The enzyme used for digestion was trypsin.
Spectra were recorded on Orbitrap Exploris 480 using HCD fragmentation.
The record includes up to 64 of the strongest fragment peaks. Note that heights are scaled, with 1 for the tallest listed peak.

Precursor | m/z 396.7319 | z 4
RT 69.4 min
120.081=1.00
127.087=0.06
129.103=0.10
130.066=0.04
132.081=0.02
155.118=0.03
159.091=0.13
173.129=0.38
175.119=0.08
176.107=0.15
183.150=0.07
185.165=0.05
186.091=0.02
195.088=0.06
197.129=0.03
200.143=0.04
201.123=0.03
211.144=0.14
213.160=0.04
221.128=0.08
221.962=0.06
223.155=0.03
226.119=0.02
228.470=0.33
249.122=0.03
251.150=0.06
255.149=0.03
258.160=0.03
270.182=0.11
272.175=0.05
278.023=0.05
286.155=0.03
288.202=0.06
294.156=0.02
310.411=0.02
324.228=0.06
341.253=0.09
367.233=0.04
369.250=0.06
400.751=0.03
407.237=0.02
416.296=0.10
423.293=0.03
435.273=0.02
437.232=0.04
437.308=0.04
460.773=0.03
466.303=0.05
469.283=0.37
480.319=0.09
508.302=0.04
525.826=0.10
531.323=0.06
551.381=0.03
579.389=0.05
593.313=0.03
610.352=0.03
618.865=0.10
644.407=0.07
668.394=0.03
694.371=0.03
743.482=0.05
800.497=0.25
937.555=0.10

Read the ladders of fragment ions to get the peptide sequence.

The neutral mass of the precursor (m/z 396.7319, 4+) is 1582.898 Da.

y series read C-terminus first; origin at water plus a proton (19.018):
y1 175.119: +156.101 = R
y2 288.202: +113.083 = L/I
y3 416.296: +128.094 = K
y4 531.323: +115.027 = D
y5 644.407: +113.084 = L/I
y6 743.482: +99.075 = V
y7 800.497: +57.015 = G
y8 937.555: +137.058 = H
From the end of the y ladder to the whole peptide (MH+): 646.35 = a gap of unknown composition

That gives {646.35}HGVLDKLR; these steps do not settle the rest. Leu and Ile weigh the same, so both are written L.

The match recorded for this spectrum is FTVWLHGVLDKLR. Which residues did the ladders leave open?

Gap 646.35 -> FTVWL (646.348)
Its calculated mass is 1582.898 Da, and the precursor gives 1582.898.

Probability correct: 99%
What each peak is:
| m/z | ion |
|---|---|
| 175.119 | y(1) |
| 288.202 | y(2) |
| 416.296 | y(3) |
| 531.323 | y(4) |
| 644.407 | y(5) |
| 743.482 | y(6) |
| 800.497 | y(7) |
| 400.751 | y(7)++ |
| 937.555 | y(8) |
| 469.283 | y(8)++ |
| 525.826 | y(9)++ |
| 618.865 | y(10)++ |
| 668.394 | y(11)++ |
| 249.122 | b(2) |
| 460.773 | y(8)-NH3++ |
| 610.352 | y(10)-NH3++ |
| 221.128 | a(2) |
| 173.129 | int(TV-CO) |
| 185.165 | int(VL-CO) |
| 195.088 | int(HG) |
| 201.123 | int(TV) |
| 213.160 | int(VL) |
| 223.155 | int(LH-CO) |
| 251.150 | int(LH) |
| 258.160 | int(VW-CO) |
| 270.182 | int(GVL) |
| 286.155 | int(VW) |
| 294.156 | int(HGV) |
| 407.237 | int(LHGV) |
| 437.232 | int(WLH) |
| 120.081 | immonium F |
| 159.091 | immonium W |